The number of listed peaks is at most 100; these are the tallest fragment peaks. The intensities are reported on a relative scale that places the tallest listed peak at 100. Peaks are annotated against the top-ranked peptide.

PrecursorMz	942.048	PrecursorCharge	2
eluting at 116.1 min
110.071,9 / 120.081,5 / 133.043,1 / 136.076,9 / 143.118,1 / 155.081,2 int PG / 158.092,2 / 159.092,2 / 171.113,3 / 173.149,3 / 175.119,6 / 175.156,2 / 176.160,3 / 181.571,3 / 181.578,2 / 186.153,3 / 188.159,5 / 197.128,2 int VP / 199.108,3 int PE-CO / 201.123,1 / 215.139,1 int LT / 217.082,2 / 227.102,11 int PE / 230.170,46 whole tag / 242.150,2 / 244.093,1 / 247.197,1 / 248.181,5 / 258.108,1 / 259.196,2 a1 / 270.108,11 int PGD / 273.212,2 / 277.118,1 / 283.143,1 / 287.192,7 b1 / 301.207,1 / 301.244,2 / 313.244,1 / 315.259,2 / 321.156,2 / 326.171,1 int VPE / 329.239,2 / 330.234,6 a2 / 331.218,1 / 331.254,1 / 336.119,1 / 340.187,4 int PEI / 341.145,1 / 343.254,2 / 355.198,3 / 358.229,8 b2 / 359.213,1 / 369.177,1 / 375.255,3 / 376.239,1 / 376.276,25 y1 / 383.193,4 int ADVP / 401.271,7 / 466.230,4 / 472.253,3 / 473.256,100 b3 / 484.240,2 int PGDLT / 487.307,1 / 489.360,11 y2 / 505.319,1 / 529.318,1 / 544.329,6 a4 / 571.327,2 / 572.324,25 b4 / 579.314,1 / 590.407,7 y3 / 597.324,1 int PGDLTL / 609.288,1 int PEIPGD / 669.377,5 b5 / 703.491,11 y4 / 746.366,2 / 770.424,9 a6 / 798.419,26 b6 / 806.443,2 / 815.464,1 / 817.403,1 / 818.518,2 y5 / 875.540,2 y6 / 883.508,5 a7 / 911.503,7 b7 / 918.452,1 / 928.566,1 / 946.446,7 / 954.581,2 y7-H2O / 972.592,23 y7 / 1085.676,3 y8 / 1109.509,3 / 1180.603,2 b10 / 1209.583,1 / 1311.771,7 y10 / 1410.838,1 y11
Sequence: [TMT6plex]-GADVPEIPGDLTLK[TMT6plex] (firm, 99%)
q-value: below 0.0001
From protein: Rho GTPase-activating protein 32 (Arhgap32, Q811P8)
Species: Mus musculus
Order not fixed by the main ion series: none

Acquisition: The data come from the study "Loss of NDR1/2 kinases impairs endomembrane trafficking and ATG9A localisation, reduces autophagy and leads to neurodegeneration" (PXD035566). Biological source: Mus musculus. Experimental condition: strain: C57BL/6J background; material: hippocampus; time: postnatal day 20; extract: total proteome (phospho-enrichment flow-through), high-pH reversed-phase fraction; tmt mix: 5 control and 5 Ndr1/2 double knockout hippocampi; fraction: high-pH fraction 4. Digest: trypsin. Acquisition details: instrument Orbitrap Eclipse, fragmentation HCD.